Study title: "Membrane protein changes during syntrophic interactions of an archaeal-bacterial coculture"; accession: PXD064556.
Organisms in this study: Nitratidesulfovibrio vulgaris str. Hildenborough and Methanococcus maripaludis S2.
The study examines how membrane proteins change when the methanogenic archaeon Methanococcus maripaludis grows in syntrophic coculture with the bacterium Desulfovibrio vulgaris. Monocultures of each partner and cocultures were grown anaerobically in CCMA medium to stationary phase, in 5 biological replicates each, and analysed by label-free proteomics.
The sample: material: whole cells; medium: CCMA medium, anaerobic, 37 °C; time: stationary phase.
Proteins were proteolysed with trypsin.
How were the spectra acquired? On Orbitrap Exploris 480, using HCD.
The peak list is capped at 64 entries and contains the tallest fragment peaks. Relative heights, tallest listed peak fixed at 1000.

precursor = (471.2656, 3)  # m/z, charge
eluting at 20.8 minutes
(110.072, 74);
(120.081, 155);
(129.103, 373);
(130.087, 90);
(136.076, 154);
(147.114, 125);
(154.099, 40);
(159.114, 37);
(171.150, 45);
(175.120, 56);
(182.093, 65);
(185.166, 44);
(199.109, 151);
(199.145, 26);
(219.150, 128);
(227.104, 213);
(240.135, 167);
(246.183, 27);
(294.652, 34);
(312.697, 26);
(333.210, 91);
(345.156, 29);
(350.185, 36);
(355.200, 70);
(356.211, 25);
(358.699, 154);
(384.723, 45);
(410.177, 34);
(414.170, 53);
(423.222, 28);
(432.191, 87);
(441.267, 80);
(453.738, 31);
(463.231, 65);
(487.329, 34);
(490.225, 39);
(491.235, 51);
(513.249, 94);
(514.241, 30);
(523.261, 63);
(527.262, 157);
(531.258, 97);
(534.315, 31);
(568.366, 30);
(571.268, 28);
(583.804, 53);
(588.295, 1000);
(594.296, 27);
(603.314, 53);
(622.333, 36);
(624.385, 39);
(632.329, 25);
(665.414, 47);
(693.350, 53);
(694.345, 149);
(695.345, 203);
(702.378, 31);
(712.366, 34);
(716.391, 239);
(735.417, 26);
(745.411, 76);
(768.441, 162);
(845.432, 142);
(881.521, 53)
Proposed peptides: {"QAYS(-18.01)VLGSHQLVK": "toss-up, 55%"}
Precursor neutral mass: 1410.775 Da
Peak labels: 110.072 [H immonium], 129.103 [y1-H2O], 130.087 [y1-NH3], 136.076 [Y immonium], 147.114 [y1], 182.093 [b2-H2O], 246.183 [y2], 312.697 [y5^2], 345.156 [b3-H2O], 356.211 [y6^2], 384.723 [y7^2], 410.177 [int. GSHQ], 432.191 [b4], 441.267 [y8^2], 463.231 [b9^2], 487.329 [y4], 513.249 [b5-H2O], 527.262 [b10^2], 531.258 [b5], 583.804 [b11^2], 624.385 [y5], 768.441 [y7], 881.521 [y8]